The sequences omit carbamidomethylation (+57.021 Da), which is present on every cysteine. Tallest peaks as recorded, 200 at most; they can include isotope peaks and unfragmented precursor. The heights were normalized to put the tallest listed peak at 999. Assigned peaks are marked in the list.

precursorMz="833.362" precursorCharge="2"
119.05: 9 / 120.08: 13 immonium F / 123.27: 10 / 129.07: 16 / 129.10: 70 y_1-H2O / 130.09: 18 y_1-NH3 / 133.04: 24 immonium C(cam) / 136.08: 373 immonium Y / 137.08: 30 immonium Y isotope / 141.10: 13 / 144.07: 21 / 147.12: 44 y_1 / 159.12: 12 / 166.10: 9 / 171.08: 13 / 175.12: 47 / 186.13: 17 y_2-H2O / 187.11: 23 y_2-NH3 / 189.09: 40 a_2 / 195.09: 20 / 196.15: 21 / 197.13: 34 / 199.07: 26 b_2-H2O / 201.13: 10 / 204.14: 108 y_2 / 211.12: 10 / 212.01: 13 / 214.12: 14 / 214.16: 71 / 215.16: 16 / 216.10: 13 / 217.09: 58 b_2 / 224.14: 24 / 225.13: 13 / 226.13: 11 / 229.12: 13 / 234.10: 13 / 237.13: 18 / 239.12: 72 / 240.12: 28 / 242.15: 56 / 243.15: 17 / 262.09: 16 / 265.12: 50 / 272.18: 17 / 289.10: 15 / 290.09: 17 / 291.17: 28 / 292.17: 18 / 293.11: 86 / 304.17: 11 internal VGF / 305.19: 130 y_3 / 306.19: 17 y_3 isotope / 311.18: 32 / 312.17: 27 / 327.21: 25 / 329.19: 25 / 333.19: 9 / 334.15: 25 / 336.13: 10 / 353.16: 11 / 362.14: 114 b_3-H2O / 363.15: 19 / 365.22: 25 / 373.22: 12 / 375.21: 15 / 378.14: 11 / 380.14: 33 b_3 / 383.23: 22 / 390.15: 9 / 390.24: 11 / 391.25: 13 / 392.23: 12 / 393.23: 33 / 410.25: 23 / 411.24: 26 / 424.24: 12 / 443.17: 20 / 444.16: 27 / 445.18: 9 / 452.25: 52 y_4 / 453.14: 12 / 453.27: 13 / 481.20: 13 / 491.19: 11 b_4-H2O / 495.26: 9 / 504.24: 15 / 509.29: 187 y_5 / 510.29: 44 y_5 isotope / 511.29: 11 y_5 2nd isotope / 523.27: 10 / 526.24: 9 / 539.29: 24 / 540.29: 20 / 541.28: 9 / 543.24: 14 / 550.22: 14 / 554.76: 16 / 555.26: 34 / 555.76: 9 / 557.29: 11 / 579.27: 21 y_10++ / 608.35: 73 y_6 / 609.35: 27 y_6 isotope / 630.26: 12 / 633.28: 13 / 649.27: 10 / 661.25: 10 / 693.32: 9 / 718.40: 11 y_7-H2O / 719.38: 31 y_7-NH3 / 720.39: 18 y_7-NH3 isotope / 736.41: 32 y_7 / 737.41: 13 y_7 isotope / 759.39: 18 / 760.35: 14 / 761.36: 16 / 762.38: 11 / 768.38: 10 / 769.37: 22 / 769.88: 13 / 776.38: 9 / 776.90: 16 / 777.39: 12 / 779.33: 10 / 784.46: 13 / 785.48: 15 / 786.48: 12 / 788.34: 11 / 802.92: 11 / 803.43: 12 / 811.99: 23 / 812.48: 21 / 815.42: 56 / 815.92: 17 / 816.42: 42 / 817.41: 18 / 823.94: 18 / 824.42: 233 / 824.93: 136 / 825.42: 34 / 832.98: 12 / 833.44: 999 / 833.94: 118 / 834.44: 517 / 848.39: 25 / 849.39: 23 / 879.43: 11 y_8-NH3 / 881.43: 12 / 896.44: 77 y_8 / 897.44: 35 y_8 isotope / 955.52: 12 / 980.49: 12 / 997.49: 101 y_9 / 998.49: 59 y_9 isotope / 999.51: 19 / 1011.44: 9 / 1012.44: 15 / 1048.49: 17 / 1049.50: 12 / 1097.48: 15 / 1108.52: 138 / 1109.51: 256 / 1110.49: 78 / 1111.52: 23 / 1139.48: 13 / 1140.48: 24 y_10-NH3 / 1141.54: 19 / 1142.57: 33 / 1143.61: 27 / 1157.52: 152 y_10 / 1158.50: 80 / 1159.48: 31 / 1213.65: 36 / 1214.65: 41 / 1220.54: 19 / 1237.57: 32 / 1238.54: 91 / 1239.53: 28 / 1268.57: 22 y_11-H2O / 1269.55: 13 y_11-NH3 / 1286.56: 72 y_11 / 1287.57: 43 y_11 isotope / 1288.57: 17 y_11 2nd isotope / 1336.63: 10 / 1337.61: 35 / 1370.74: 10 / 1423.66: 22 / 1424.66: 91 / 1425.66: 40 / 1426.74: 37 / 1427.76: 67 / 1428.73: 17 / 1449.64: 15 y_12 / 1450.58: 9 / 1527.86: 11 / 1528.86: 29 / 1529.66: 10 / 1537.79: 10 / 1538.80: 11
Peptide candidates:
1. DTYECTCQVGFTGK: 99%
Calculated monoisotopic mass: 1664.6811 Da | Explained intensity: 29% | Bonds covered: 12 of 13 | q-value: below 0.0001 | Observed mass: 1664.709 Da | Order not fixed by the main ion series: D1-T2

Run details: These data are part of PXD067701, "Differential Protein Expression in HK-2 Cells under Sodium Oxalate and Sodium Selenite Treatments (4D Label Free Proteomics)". organism=Homo sapiens. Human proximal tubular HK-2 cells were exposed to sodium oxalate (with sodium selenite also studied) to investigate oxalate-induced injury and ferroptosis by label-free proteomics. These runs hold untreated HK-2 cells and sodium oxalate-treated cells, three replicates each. Sample conditions: strain: HK-2; material: cells; treatment: sodium oxalate. The proteins underwent trypsin digestion. The instrument in this experiment was Q Exactive; ions were fragmented by HCD.